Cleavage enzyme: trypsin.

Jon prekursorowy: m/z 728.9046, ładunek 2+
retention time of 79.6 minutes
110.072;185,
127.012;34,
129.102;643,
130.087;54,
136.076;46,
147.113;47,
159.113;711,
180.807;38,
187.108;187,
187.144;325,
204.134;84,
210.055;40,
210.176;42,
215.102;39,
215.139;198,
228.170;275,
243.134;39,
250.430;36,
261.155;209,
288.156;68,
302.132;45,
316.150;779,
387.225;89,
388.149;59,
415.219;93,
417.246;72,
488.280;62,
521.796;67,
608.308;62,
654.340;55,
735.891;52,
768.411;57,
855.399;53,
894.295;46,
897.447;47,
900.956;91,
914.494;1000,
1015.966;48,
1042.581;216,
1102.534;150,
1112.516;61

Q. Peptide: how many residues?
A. It has 15 residues.

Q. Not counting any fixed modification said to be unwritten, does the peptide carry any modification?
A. No reportable modification.

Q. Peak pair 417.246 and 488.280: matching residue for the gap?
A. The residue matching the gap of 71.034 is alanine (A), residue mass 71.037.

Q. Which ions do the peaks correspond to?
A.
914.494	y10
316.150	b3
129.102	y1-H2O
228.170	VK internal
1042.581	y11
261.155	y3
215.139	EL-CO internal
187.108	y2-NH3
415.219	b4
387.225	a4
204.134	y2
417.246	y5
288.156	a3
521.796	y11++
488.280	y6
130.087	y1-NH3
147.113	y1
243.134	EL internal

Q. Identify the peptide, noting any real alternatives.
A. SDIVKPSELAGVGGK 0.99